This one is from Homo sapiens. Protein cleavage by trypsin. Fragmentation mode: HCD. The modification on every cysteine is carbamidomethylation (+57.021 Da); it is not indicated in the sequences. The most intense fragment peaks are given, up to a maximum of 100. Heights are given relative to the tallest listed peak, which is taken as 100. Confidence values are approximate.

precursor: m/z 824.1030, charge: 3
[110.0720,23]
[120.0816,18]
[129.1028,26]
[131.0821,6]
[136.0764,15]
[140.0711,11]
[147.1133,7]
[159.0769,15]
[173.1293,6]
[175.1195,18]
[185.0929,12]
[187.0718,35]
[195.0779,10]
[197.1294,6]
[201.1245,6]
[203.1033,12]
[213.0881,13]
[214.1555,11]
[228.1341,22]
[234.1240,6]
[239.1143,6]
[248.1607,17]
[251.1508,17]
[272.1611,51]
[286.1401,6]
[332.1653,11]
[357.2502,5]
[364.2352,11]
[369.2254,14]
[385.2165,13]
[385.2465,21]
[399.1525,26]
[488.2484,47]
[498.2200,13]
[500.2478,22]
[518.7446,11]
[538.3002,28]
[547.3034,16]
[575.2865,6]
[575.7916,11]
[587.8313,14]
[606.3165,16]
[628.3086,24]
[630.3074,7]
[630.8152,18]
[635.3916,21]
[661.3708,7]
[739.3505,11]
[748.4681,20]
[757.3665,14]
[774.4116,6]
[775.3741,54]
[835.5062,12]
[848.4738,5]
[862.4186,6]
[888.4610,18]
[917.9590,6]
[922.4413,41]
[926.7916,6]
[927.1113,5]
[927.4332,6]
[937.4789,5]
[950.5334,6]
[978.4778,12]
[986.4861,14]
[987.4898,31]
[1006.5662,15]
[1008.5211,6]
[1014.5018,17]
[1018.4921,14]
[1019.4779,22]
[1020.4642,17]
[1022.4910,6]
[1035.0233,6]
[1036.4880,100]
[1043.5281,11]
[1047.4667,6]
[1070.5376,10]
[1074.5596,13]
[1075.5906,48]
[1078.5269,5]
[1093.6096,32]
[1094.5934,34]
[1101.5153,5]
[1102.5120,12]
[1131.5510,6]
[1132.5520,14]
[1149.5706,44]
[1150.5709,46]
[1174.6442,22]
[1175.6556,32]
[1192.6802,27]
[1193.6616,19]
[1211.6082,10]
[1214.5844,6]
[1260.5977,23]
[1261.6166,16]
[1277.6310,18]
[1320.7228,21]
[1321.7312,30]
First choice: SAIILHLSNGSVQINFFQDHTK picked at isotope +1
Certainty: moderate, 75%
Alternative assignments: SAIILHLSN[Deamidated]GSVQINFFQDHTK (very low, 10%)
Either deamidation, or the instrument picked a heavier isotope.
From protein: Serine/threonine-protein kinase PLK1 (PLK1, P53350); Position in protein: 519-540; Observed mass: 2469.287 Da (M+1 peak)
Assignments (first sequence): 110.0720 [imm. H] | 120.0816 [imm. F] | 129.1028 [y1-H2O] | 131.0821 [a2] | 147.1133 [y1] | 159.0769 [b2] | 173.1293 [int(LS-CO)] | 201.1245 [int(LS)] | 228.1341 [int(VQ)] | 239.1143 [int(HT)] | 248.1607 [y2] | 251.1508 [int(LH)] | 272.1611 [b3] | 357.2502 [a4] | 364.2352 [int(ILH)] | 385.2165 [y3] | 385.2465 [b4] | 500.2478 [y4] | 518.7446 [y8(2+)] | 538.3002 [b11-H2O(2+)] | 547.3034 [b11(2+)] | 575.2865 [y9(2+)] | 575.7916 [y9(2+) iso1] | 587.8313 [b12-H2O(2+)] | 628.3086 [y5] | 630.3074 [y10-H2O(2+)] | 635.3916 [b6] | 748.4681 [b7] | 757.3665 [y6-H2O] | 775.3741 [y6] | 835.5062 [b8] | 917.9590 [y16(2+)] | 922.4413 [y7] | 986.4861 [y17(2+)] | 1006.5662 [b10] | 1036.4880 [y8] | 1075.5906 [b11-H2O] | 1093.6096 [b11] | 1131.5510 [y9-H2O] | 1132.5520 [y9-NH3] | 1149.5706 [y9] | 1150.5709 [y9 iso1] | 1174.6442 [b12-H2O] | 1175.6556 [b12-NH3] | 1192.6802 [b12] | 1260.5977 [y10-NH3] | 1277.6310 [y10] | 1320.7228 [b13] | 1321.7312 [b13 iso1]